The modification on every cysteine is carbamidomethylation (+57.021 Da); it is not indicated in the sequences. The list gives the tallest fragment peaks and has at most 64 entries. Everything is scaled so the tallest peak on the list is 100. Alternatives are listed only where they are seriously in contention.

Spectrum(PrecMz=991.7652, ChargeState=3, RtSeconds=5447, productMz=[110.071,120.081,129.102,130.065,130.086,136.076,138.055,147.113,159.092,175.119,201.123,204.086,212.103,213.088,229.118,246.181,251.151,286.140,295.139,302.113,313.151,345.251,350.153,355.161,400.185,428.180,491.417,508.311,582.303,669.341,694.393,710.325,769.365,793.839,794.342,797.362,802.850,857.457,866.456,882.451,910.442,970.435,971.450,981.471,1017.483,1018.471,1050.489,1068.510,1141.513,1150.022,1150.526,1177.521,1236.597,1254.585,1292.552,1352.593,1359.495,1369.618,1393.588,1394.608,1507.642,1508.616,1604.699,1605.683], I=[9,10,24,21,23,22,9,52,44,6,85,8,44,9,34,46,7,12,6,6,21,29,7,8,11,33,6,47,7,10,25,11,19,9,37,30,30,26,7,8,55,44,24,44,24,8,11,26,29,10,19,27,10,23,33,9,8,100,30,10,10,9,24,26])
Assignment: DLGNPYHLASWDPNTDCCYWYVVK, good
Calculated monoisotopic mass: 2972.2898 Da
Precursor error: -5.4 ppm
Intensity explained: 81%
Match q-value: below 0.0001
Protein: Calponin-homology (CH) domain-containing protein (A0A3Q7HIL7)
Taxon: Solanum lycopersicum
Neutral mass: 2972.274 Da
Labelled peaks: 1369.618: b12 | 201.123: a2 | 910.442: b8 | 147.113: y1 | 508.311: y4 | 246.181: y2 | 981.471: b9 | 212.103: internal NP | 159.092: imm(W) | 794.342: y12-17^2 | 229.118: b2 | 428.180: internal DPNT | 1292.552: y9 | 797.362: b7 | 802.850: y12^2 | 1393.588: y10 | 345.251: y3 | 1177.521: y8 | 857.457: y6 | 1068.510: b10 | 694.393: y5 | 129.102: y1-18 | 1017.483: y7 | 1604.699: y12 | 1254.585: b11 | 130.086: y1-17 | 136.076: imm(Y) | 313.151: internal PNT | 769.365: a7 | 286.140: b3 | 400.185: b4 | 1050.489: b10-18 | 1507.642: y11 | 669.341: internal PYHLAS | 1236.597: b11-18 | 213.088: internal DP | 793.839: y12-18^2 | 1352.593: b12-17 | 110.071: imm(H) | 882.451: a8 | 582.303: internal PYHLA | 251.151: internal HL | 350.153: internal YW | 302.113: internal WD | 295.139: internal PNT-18

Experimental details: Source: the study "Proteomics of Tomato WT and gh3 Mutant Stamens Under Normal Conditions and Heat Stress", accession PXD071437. The sample material stems from Solanum lycopersicum. Conditions of this sample: strain: Micro-Tom; material: stamens from 10 mm floral buds. Digest: trypsin. Acquired on Q Exactive.